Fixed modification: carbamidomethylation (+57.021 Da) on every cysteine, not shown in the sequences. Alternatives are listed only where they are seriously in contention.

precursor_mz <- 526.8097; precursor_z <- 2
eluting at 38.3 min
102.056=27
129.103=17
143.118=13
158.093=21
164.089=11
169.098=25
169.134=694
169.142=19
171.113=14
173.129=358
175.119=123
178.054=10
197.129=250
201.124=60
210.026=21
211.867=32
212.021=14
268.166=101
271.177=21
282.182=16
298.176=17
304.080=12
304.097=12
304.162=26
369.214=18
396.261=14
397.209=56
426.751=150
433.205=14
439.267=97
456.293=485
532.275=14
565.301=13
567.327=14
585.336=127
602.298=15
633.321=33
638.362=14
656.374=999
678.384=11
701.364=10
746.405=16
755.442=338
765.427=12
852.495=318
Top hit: SLPVAEPALR - 99%
Modifications: none | Mass error: +2.1 ppm | Share of listed intensity explained: 93% | Bond coverage: 6 of 9 | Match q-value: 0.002 | Source protein: Histone deacetylase 4 (HDAC4, P56524) | Taxon: Homo sapiens | Neutral mass: 1051.605 Da | Order taken from the database: S1-L2, P7-L9
Peak identities:
mz,ion
656.374,y6
169.134,internal PV-CO
456.293,y4
173.129,a2
755.442,y7
852.495,y8
197.129,internal PV
426.751,y8^2
585.336,y5
175.119,y1
268.166,internal PVA
439.267,y4-NH3
201.124,b2
397.209,internal PVAE
102.056,imm(E)
169.098,internal PA
271.177,y2-NH3
158.093,y1-NH3
298.176,b3
282.182,internal PAL
638.362,y6-H2O
171.113,internal VA
567.327,y5-H2O
565.301,internal PVAEPA
143.118,internal VA-CO

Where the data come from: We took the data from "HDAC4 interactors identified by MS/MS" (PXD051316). Taxonomy: Homo sapiens. Experimental condition: strain: SK-LMS-1; material: cell lysate; genotype: HDAC4-GFP expression; treatment: HDAC4-GFP pull-down (GFP-Trap beads); extract: immunoprecipitate, in-gel trypsin digest; method: nano LC-MS/MS, Top20 data-dependent acquisition. Protease for the digest: trypsin. Fragmentation = HCD.